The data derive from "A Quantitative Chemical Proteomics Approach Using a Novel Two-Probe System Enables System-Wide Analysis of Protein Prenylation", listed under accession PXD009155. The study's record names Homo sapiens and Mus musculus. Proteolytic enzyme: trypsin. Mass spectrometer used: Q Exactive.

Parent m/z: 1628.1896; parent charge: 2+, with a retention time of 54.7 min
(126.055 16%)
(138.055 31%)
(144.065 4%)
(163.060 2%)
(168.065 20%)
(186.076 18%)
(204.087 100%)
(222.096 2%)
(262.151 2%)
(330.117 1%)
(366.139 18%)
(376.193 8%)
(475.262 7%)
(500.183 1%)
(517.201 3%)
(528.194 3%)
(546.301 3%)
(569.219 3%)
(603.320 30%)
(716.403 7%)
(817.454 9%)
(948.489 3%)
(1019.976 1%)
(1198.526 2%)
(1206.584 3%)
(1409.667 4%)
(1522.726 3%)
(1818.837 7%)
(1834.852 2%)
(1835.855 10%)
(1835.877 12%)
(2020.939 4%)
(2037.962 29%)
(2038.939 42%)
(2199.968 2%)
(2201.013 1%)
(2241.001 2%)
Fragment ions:
262.151,y2+
376.193,y3+
475.262,y4+
546.301,y5+
603.320,y6+
716.403,y7+
817.454,y8+
948.489,y9+
1206.584,y12+
517.201,b4+
500.183,b4-NH3+
138.055,HexNAc fragment
144.065,HexNAc fragment
168.065,HexNAc-2H2O
186.076,HexNAc-H2O
204.087,HexNAc
366.139,HexHexNAc
528.194,Hex2HexNAc
1019.976,Y1++
1835.877,Y0+
2038.939,Y1+
Best hit: WTNDLGSN(HexNAc3Hex5)MTIGAVNSR
Estimated confidence: 90%
Mods: an N-glycan of composition HexNAc3Hex5 on N8
Theoretical neutral mass: 3254.3654 Da
Mass error: -0.2 ppm
Explained intensity: 79%
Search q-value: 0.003
Protein: Avidin (AVD, P02701)
Position in protein: 34-50
Organism: Gallus gallus
Observed mass: 3254.365 Da
Order not shown by the fragments: W1-D4, G6-N8, S16-R17